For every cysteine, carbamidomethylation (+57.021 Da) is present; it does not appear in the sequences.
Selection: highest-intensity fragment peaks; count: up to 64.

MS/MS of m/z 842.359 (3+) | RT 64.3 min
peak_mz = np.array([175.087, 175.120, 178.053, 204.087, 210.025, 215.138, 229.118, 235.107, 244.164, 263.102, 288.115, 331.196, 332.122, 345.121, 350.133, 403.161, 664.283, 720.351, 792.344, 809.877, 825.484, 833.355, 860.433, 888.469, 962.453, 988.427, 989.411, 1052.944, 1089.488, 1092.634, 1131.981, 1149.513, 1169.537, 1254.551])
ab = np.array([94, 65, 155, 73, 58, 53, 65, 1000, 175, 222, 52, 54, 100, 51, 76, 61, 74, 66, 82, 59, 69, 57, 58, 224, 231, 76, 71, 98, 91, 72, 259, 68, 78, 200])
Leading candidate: DFSAEYEEDGKYEGLQEW(+15.99)EGK - 35%
Ions assigned:
664.283 → y5
792.344 → y6
962.453 → y8
1254.551 → y10
988.427 → y16++
1052.944 → y17++
1131.981 → y19++
263.102 → b2
350.133 → b3
332.122 → b3-H2O
403.161 → b4-H2O
235.107 → a2
288.115 → internal SAE

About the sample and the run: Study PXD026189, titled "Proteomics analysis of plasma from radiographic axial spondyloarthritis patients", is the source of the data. organism=Homo sapiens. Conditions of this sample: material: depleted plasma; time: baseline; treatment: none (pre-treatment); clinical group: axial spondyloarthritis, non-responder. Digestion protease: trypsin. Spectra were acquired on Q Exactive HF.